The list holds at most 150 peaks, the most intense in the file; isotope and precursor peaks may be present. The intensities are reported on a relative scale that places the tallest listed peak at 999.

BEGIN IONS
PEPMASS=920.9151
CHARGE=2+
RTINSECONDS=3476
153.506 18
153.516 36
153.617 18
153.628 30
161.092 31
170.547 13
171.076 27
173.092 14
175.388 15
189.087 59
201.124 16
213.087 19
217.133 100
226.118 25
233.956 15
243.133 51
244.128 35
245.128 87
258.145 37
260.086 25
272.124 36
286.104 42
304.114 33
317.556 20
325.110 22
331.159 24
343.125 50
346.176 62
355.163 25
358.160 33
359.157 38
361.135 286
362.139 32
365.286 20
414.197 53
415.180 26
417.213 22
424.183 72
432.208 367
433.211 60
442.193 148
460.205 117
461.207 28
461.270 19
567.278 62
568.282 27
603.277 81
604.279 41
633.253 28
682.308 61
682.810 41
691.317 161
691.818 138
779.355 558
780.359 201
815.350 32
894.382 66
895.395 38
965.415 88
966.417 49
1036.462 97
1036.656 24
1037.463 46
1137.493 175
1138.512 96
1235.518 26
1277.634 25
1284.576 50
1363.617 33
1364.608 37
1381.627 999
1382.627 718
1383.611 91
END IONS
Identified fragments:
* 161.092 = a2
* 171.076 = b2-H2O
* 173.092 = int(TA)
* 189.087 = b2
* 213.087 = int(DP)
* 217.133 = int(PF-CO)
* 226.118 = int(TAA-H2O)
* 244.128 = int(TAA)
* 245.128 = int(PF)
* 258.145 = y2-H2O
* 260.086 = int(SDG)
* 272.124 = int(DGV)
* 286.104 = b3-H2O
* 304.114 = b3
* 343.125 = b4-H2O
* 346.176 = int(PFT)
* 355.163 = int(AADP)
* 359.157 = int(SDGV)
* 361.135 = b4
* 362.139 = b4 isotope
* 417.213 = int(PFTA)
* 432.208 = a5
* 433.211 = a5 isotope
* 442.193 = b5-H2O
* 460.205 = b5
* 461.207 = b5 isotope
* 567.278 = y4
* 568.282 = y4 isotope
* 603.277 = int(PFTAAD)
* 604.279 = int(PFTAAD) isotope
* 633.253 = int(PDYQE)
* 682.308 = y5
* 691.317 = y12^2
* 691.818 = y12^2 isotope
* 779.355 = y6
* 780.359 = y6 isotope
* 894.382 = y7
* 965.415 = y8
* 966.417 = y8 isotope
* 1036.462 = y9
* 1037.463 = y9 isotope
* 1137.493 = y10
* 1284.576 = y11
* 1363.617 = y12-H2O
* 1364.608 = y12-NH3
* 1381.627 = y12
* 1382.627 = y12 isotope
Proposed peptides:
1. TSDGVPFTAADPDYQEK, 99%
Modified residues: none
Chemical formula: C80H117N19O31
Precursor error: -0.3 ppm
Bonds covered: 12 of 16
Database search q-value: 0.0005
Source protein: Polyadenylate-binding protein-interacting protein 1 (PAIP1, Q9H074)
Position in protein: 406-422
Organism: Homo sapiens
Cleavage: one end was not made by the enzyme

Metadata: The sample comes from Homo sapiens. Recorded for this sample: strain: HEK293T; material: cells (anti-FLAG pull-down from lysate); treatment: bait PAIP1-FLAG canonical (full-length). Protease: trypsin. Spectra were acquired by HCD fragmentation; the instrument was Q Exactive HF.